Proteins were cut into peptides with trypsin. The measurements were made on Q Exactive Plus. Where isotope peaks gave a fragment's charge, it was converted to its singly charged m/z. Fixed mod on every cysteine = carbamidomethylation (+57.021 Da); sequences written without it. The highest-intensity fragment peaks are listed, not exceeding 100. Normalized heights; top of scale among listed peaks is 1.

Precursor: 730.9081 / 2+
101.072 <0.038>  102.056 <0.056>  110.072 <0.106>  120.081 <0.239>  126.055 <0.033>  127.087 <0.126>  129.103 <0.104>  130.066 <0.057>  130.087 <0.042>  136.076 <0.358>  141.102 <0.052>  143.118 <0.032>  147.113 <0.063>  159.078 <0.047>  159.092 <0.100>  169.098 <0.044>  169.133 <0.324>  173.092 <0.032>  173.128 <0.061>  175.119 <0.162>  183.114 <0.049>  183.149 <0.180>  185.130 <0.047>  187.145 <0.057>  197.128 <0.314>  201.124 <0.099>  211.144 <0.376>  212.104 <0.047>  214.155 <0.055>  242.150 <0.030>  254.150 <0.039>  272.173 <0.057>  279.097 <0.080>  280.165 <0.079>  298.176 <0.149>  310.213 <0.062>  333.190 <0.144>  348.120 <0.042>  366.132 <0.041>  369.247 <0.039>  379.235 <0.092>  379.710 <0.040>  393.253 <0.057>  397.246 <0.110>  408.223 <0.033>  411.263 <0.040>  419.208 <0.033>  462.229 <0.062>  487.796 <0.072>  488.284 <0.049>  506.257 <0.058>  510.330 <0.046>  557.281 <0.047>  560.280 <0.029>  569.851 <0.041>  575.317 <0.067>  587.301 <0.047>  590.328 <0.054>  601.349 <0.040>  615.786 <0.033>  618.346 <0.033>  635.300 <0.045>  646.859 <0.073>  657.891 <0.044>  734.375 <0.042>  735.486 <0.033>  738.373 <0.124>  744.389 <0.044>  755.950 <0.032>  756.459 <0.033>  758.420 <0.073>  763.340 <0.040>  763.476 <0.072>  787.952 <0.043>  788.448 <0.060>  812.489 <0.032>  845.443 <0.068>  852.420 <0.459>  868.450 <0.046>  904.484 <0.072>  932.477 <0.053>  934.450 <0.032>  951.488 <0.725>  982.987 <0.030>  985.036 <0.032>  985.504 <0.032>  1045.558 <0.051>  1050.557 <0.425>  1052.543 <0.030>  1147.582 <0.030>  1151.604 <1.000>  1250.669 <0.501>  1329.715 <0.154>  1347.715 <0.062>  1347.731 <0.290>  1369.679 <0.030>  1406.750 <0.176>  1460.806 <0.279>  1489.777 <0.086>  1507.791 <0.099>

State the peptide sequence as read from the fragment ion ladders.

Charge 2+ and m/z 730.9081 put the neutral mass of the precursor at 1459.802 Da.

With water plus a proton (19.018) as the starting point, the y ladder from the C-terminus reads:
y1 175.119: +156.101 = R
y3 333.190: +158.071 = possibly A + S, or G + T (order not shown)
y4 462.229: +129.039 = E
y5 575.317: +113.088 = L/I
y6 738.373: +163.056 = Y
y7 852.420: +114.047 = N
y8 951.488: +99.068 = V
y9 1050.557: +99.069 = V
y10 1151.604: +101.047 = T
y11 1250.669: +99.065 = V
y12 1347.731: +97.062 = P
What is left from the last y ion to MH+: 113.08 = L/I

Stepping through the b ions from the N-terminus, beginning from a proton (1.007):
b2 211.144: +210.137 = possibly L/I + P (order not shown)
b3 310.213: +99.069 = V
b4 411.263: +101.050 = T
b5 510.330: +99.067 = V

Sequence with mass gaps: LPVTVVNYLE<158.071>R. Leu and Ile weigh the same, so both are written L.

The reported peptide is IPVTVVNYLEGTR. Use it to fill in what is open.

158.071 = GT (calculated 158.069)
Calculated mass 1459.803 Da; observed 1459.802 Da.

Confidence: 0.99
Matched peaks: 1151.604 (y10), 951.488 (y8), 1250.669 (y11), 852.420 (y7), 1050.557 (y9), 211.144 (b2), 136.076 (immonium Y), 169.133 (internal PV-CO), 197.128 (internal PV), 1347.731 (y12), 1460.806 (prec), 183.149 (a2), 175.119 (y1), 1329.715 (y12-H2O), 298.176 (internal PVT), 333.190 (y3), 738.373 (y6), 397.246 (internal PVTV), 201.124 (internal VT), 280.165 (internal PVT-H2O), 575.317 (y5), 310.213 (b3), 462.229 (y4), 173.128 (internal VT-CO), 393.253 (b4-H2O), 102.056 (immonium E), 183.114 (internal VT-H2O), 510.330 (b5), 411.263 (b4), 934.450 (y8-NH3)